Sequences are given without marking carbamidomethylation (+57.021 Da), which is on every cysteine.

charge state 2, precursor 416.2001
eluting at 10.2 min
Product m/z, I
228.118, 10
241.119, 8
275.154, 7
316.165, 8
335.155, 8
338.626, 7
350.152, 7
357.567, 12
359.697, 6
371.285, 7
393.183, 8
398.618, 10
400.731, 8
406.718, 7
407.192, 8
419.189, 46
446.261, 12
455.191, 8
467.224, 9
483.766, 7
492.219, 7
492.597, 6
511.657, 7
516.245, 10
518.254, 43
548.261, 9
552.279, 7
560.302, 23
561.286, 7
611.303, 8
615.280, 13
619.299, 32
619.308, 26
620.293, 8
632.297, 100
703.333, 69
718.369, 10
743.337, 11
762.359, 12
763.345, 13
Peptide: GAANVEDR 0.99
PTMs: none; Molecular formula: C32H54N12O14; Mass error: -3.1 ppm; Bonds covered: 4 of 7; Neutral mass: 830.386 Da
Identified fragments:
419.189 y3+
518.254 y4+
632.297 y5+
703.333 y6+
615.280 y5-NH3+
407.192 precursor-H2O++

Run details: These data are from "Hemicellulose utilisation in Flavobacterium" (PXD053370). Sample organism: Flavobacterium sp. F52. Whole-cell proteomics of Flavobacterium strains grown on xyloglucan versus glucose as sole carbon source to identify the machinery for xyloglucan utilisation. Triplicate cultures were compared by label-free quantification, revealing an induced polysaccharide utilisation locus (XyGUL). Recorded for this sample: strain: DSM2064 (UW101); material: whole cells; medium: minimal A medium with glucose. Proteins were subjected to digestion with trypsin. Mass spectrometer: Orbitrap Fusion.